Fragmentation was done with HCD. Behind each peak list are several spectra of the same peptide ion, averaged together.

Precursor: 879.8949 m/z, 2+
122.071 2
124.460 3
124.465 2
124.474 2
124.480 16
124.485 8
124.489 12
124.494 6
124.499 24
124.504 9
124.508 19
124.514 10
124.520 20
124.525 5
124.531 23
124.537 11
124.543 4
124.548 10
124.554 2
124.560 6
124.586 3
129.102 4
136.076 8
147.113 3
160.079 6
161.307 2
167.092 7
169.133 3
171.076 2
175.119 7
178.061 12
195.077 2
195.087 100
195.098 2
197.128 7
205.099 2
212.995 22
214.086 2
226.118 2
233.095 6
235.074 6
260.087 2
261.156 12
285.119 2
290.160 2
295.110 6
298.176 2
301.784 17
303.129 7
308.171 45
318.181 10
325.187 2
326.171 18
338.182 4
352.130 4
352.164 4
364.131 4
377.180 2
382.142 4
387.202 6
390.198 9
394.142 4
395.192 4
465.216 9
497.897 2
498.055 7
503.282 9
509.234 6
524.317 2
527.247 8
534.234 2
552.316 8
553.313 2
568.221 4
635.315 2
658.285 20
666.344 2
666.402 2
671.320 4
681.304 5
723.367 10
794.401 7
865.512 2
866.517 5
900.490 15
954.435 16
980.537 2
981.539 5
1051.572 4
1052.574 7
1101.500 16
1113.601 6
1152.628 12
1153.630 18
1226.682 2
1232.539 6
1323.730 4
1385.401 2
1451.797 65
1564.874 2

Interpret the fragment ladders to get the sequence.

Charge 2+ and m/z 879.8949 put the neutral mass of the precursor at 1757.775 Da.

y series read C-terminus first; origin at water plus a proton (19.018):
y1 147.113: +128.095 = K
y ion 261.156: +114.043 = perhaps N, or G + G
y ion 390.198: +129.042 = E
y ion 503.282: +113.084 = L/I
y ion 666.344: +163.062 = Y
y ion 723.367: +57.023 = G
y ion 794.401: +71.034 = A
y ion 954.435: +160.034 = a gap, perhaps C + G
y ion 1101.500: +147.065 = F
y ion 1232.539: +131.039 = M
Remaining mass between the last y ion and MH+: 526.24 = a stretch of undetermined residues

For the b series, read from the N-terminus and start from a proton (1.007):
b ion 326.171: +325.164 = a stretch of undetermined residues
b ion 527.247: +201.076 = a gap, perhaps N + S
b ion 658.285: +131.038 = M

Combined: <325.164><201.076>MF<160.034>AGYLE<114.043>K. These steps give only the mass of each gap. L = Leu or Ile.

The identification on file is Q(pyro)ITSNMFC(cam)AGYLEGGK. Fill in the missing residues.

Q(pyro)IT accounts for the 325.164 gap (calc. 325.164).
SN accounts for the 201.076 gap (calc. 201.075).
C(cam) accounts for the 160.034 gap (calc. 160.031).
GG accounts for the 114.043 gap (calc. 114.043).
Its calculated mass is 1757.775 Da, and the precursor gives 1757.775.

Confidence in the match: near certain
Matched peaks: {"y1": 147.11, "y3": 261.16, "y4": 390.20, "y5": 503.28, "y6": 666.34, "y7": 723.37, "y8": 794.40, "y9": 954.44, "y10": 1101.50, "y11": 1232.54, "b3": 326.17, "b5": 527.25, "b6": 658.29, "y1-H2O": 129.10, "b4-H2O": 395.19, "b5-H2O": 509.23, "a2": 197.13, "a3": 298.18, "internal-TSN-H2O": 285.12, "internal-TSN": 303.13, "imm. Y": 136.08}